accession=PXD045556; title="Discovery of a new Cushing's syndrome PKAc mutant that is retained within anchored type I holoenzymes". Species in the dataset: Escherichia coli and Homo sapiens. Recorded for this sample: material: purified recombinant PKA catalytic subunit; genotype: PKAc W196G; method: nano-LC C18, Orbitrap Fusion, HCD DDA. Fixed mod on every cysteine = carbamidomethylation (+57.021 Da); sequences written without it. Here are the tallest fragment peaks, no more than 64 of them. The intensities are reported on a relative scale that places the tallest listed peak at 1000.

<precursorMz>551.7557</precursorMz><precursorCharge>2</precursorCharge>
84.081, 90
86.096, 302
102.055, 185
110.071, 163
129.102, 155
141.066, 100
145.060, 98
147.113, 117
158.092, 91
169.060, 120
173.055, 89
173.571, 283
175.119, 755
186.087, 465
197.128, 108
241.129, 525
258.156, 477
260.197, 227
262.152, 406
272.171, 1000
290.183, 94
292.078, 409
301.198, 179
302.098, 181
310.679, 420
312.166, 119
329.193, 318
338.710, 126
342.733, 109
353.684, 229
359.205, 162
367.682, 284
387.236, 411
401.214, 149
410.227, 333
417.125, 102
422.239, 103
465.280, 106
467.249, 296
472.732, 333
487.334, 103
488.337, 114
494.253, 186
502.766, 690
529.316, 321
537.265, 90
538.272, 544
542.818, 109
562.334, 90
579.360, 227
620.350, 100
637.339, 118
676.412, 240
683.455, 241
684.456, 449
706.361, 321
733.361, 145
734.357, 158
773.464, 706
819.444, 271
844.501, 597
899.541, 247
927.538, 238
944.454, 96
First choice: ANIS(ph)VHEPR (firm)
Mods: phosphorylation on S4; Mass error: +0.0 ppm; Bonds covered: 6 of 8; Observed mass: 1101.497 Da
Explained peaks: 272.171 [y(2)]; 175.119 [y(1)]; 502.766 [precursor-H3PO4(2+)]; 538.272 [y(4)]; 186.087 [b(2)]; 410.227 [y(7)-H3PO4(2+)]; 706.361 [y(6)-H3PO4]; 86.096 [Imm-L/I]; 819.444 [y(7)-H3PO4]; 353.684 [y(6)-H3PO4(2+)]; 102.055 [Imm-E]; 110.071 [Imm-H]; 401.214 [y(3)]; 733.361 [b(7)-H3PO4]; 169.060 [b(2)-NH3]; 637.339 [y(5)]; 158.092 [a(2)]